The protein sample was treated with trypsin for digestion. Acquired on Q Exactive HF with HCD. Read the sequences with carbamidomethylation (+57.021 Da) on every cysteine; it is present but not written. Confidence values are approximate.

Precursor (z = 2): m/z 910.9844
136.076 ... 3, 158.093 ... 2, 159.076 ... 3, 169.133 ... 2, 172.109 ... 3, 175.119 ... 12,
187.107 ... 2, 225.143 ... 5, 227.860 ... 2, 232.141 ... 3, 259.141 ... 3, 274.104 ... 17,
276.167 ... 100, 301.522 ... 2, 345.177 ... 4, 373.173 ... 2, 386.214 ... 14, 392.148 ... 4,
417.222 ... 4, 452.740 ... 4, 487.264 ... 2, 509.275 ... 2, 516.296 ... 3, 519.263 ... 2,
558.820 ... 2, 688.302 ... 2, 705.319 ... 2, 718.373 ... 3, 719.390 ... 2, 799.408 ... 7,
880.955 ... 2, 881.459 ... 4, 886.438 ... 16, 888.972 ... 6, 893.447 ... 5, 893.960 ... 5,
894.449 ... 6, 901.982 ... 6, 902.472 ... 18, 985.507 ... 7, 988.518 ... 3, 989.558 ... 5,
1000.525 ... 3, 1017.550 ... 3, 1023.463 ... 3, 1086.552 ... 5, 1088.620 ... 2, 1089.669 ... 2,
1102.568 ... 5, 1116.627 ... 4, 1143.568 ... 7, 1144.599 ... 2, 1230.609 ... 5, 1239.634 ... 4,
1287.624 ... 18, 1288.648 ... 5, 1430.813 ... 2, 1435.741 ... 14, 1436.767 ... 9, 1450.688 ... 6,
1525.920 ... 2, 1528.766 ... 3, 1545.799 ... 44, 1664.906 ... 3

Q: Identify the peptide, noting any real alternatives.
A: ATGRPVHNAIVWQDTR - 0.99

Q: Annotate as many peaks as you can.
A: 158.093 = y1-NH3 | 159.076 = int TG | 175.119 = y1 | 259.141 = y2-NH3 | 276.167 = y2 | 386.214 = b4 | 417.222 = b8²⁺ | 452.740 = b9²⁺ | 509.275 = b10²⁺ | 519.263 = int PVHNA | 558.820 = b11²⁺ | 688.302 = y5-NH3 | 705.319 = y5 | 718.373 = y12²⁺ | 719.390 = b7 | 901.982 = prec-H2O²⁺ | 902.472 = prec-NH3²⁺ | 988.518 = y8 | 989.558 = a10 | 1000.525 = b10-NH3 | 1017.550 = b10 | 1102.568 = y9 | 1116.627 = b11 | 1239.634 = y10 | 1435.741 = y12 | 1528.766 = b14-NH3 | 1545.799 = b14

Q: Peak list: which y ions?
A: y1, y2, y5, y8, y9, y10 and y12.